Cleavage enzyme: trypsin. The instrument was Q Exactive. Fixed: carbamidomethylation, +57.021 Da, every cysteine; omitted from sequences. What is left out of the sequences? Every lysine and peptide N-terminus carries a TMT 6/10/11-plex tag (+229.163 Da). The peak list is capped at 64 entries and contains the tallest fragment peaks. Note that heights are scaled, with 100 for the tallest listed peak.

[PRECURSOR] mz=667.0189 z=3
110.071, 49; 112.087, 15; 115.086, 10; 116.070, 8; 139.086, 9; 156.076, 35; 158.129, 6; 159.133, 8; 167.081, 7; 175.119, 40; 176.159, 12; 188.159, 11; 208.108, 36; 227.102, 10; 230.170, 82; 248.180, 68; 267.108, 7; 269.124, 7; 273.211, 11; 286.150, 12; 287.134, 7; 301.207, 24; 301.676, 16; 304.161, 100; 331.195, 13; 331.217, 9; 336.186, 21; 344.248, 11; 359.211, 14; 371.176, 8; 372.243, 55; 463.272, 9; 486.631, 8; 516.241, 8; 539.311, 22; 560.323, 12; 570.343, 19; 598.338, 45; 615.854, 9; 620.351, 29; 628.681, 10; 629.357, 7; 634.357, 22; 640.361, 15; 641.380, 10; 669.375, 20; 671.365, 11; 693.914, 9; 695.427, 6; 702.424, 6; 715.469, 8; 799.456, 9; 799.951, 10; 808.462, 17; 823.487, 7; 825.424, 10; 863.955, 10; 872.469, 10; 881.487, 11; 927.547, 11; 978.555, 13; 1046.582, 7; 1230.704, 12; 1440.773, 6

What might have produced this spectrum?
{"ESRS[Phospho]PFLKPDER": "98%"}

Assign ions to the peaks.
112.087 R-NH3 immonium | 175.119 y1 | 230.170 cleaved tag | 286.150 y2-H2O | 287.134 y2-NH3 | 301.676 b3²⁺ | 304.161 y2 | 331.217 a1 | 336.186 b4-H3PO4²⁺ | 359.211 b1 | 516.241 y4 | 570.343 internal-KPD | 615.854 y8²⁺ | 634.357 parent-H3PO4³⁺ | 671.365 b4-H3PO4 | 715.469 internal-PFLK | 799.456 b10-H3PO4²⁺ | 799.951 b10-H3PO4²⁺ M+1 | 927.547 internal-PFLKPD | 1230.704 y8

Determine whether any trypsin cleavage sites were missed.
Total missed: 1 (after R3).

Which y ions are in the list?
y1, y2, y4 and y8.

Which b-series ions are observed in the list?
b1 and b3.

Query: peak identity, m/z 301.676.
m/z 301.676 is identified as b3²⁺, representing the first 3 residues (ESR), charge 2+.